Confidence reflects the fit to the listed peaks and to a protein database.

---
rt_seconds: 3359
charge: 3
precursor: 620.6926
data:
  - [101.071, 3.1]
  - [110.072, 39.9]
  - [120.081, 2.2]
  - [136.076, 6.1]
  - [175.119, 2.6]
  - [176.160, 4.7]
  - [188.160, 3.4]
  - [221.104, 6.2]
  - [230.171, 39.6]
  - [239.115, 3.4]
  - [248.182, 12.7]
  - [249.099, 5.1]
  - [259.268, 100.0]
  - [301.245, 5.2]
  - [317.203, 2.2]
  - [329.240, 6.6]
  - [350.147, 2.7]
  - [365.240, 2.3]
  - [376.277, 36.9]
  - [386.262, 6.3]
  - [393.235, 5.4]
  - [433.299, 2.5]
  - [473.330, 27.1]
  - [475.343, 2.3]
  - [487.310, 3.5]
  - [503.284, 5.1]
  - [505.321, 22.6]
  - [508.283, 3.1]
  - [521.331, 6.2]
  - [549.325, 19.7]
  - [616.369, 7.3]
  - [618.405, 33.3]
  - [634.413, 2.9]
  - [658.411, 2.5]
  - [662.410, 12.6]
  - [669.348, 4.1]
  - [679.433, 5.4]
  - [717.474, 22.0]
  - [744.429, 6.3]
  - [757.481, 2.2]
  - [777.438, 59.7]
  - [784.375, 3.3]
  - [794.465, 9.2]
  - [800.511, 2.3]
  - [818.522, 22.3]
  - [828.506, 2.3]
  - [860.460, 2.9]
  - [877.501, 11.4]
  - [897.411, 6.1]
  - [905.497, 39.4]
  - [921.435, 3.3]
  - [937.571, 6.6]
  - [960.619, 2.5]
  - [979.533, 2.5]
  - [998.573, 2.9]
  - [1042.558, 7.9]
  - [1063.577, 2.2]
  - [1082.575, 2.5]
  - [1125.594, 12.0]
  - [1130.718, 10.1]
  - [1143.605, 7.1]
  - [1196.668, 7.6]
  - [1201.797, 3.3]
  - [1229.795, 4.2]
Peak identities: 376.277 -> y1 | 505.321 -> y2 | 618.405 -> y3 | 717.474 -> y4 | 818.522 -> y5 | 329.240 -> b1 | 386.262 -> b2 | 549.325 -> b3 | 662.410 -> b4 | 777.438 -> b5 | 905.497 -> b6 | 1042.558 -> b7 | 1143.605 -> b8 | 487.310 -> y2-H2O | 800.511 -> y5-H2O | 937.571 -> y6-H2O | 1125.594 -> b8-H2O | 301.245 -> a1 | 521.331 -> a3 | 634.413 -> a4 | 877.501 -> a6 | 221.104 -> int HT-H2O | 239.115 -> int HT | 101.071 -> immonium Q | 110.072 -> immonium H | 136.076 -> immonium Y | 230.171 -> cleaved tag
Likeliest peptide: (+229.16)-VGYLDQHTVLEK(+229.16)
Estimated confidence: very strong
Matched intensity: 62%
Backbone bonds with an ion: 11 of 11
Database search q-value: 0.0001
Taxon: Bacillus subtilis
Precursor neutral mass: 1859.056 Da
Order not shown by the fragments: none

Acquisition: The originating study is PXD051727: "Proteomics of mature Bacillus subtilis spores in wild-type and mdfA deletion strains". The sample under study is from Bacillus subtilis PY79. Proteins were subjected to digestion with trypsin. Instrument | Orbitrap Fusion.